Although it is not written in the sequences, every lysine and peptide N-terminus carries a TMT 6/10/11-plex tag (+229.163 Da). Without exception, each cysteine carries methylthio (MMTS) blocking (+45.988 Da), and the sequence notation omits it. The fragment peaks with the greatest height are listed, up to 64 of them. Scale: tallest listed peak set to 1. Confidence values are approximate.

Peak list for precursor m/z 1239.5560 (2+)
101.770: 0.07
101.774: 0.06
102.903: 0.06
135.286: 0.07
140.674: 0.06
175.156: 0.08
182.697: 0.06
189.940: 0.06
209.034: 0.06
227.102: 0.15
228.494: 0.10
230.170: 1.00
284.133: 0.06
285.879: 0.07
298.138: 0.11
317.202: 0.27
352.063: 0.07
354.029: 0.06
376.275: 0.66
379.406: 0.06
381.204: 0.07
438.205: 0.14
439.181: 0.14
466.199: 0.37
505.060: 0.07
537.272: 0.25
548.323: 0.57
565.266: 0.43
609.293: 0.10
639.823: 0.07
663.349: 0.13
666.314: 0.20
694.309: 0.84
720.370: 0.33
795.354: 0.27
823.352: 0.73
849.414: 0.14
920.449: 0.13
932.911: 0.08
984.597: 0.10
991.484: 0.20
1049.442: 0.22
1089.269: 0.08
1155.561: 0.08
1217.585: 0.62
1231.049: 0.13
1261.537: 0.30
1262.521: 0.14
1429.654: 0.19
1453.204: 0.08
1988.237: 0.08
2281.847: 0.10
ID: SCVEEPEPDPEAAEGDGDK
Reliability: 99%
What each peak is:
| m/z | ion |
|---|---|
| 227.102 | internal-EP |
| 230.170 | cleaved tag |
| 298.138 | internal-PEA |
| 317.202 | b1 |
| 376.275 | y1 |
| 438.205 | a2 |
| 439.181 | internal-PEPD |
| 466.199 | b2 |
| 537.272 | a3 |
| 548.323 | y3 |
| 565.266 | b3 |
| 609.293 | y10^2+ |
| 663.349 | y4 |
| 666.314 | a4 |
| 694.309 | b4 |
| 720.370 | y5 |
| 795.354 | a5 |
| 823.352 | b5 |
| 849.414 | y6 |
| 920.449 | y7 |
| 991.484 | y8 |
| 1049.442 | b7 |
| 1217.585 | y10 |
| 1231.049 | prec-17^2+ |
| 1261.537 | b9 |
| 1429.654 | y12 |

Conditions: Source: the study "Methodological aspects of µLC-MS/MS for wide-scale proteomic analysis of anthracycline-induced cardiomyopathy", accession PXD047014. The sample comes from Oryctolagus cuniculus. Conditions of this sample: strain: New Zealand White; material: left ventricular myocardium; tmt channels: daunorubicin-treated and saline control, 3 animals each. Digested with trypsin. The spectra come from Q Exactive, and fragmentation was by HCD.